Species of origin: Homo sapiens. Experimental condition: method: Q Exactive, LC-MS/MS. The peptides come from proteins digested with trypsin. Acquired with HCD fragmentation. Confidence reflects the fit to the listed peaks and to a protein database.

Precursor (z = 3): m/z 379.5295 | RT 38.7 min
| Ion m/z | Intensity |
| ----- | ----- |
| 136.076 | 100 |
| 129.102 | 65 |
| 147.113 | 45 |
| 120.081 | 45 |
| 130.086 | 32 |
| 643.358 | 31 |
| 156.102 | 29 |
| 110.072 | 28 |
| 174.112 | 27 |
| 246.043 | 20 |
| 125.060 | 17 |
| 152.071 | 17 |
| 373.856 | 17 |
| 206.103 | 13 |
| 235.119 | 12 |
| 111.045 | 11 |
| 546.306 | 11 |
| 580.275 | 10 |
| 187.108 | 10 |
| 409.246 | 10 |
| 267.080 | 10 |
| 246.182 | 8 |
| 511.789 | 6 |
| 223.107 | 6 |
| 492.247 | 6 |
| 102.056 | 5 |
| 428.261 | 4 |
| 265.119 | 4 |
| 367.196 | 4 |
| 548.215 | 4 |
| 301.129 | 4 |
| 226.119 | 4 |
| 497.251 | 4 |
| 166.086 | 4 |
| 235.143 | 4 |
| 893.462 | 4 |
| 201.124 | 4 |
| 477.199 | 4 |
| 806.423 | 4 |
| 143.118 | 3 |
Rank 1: KN[Deamidated]SYPHYVK 0.99
Modified residues: deamidation on N2; Formula: C53H77N13O15; Monoisotopic mass: 1135.5662 Da; Mass error: +0.4 ppm; Protein match: NADH-ubiquinone oxidoreductase chain 5 (MT-ND5, P03915); Protein's organism: Homo sapiens
What each peak is:
110.072	Imm-H
129.102	y1-H2O+
130.086	y1-NH3+
136.076	Imm-Y
147.113	y1+
166.086	b3++
226.119	b2-H2O+
235.119	int. PH
246.182	y2+
301.129	int. HY
373.856	p-NH3+++
409.246	y3+
477.199	b4-NH3+
497.251	int. PHYV
546.306	y4+
643.358	y5+
806.423	y6+
893.462	y7+